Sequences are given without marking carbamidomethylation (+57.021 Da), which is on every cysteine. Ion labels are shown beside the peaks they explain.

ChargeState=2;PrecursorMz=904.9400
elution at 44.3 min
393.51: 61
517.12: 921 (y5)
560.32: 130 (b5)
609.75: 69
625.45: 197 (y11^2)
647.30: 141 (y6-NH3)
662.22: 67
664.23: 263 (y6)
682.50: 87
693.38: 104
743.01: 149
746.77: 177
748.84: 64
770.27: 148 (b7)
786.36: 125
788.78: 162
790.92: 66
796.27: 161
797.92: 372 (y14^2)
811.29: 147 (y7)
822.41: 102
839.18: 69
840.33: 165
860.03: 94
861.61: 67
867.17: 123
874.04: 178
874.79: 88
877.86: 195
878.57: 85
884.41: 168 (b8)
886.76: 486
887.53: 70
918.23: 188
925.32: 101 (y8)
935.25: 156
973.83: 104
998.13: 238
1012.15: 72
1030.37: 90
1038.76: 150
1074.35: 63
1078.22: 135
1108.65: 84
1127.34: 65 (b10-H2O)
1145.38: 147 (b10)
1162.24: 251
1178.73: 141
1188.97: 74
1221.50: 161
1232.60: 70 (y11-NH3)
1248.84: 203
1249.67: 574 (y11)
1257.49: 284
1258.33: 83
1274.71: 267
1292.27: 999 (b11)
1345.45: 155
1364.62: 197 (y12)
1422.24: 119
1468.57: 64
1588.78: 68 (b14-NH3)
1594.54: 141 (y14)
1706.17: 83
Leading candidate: ITTEDPLNNFFPDTGK
Chance of being right: 99%
Elemental formula: C81H121N19O28; Calculated mass: 1807.8628 Da; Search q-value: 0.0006; Species: Trichococcus patagoniensis; Residues the ladder does not order: I1-T2, T3-E4, P6-L7, P12-K16

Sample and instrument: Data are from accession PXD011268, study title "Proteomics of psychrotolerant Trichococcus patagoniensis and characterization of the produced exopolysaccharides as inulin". The sample comes from Trichococcus patagoniensis. Sample details: strain: DSM 18806T; material: cells; treatment: growth at 30 °C; extract: French press lysate, in-gel tryptic digest; fraction: gel slice d. Protein digestion was performed with trypsin. Peptides were fragmented with CID and the spectra were recorded on LTQ Orbitrap. Low-resolution MS/MS; allow 0.5 m/z on fragment masses.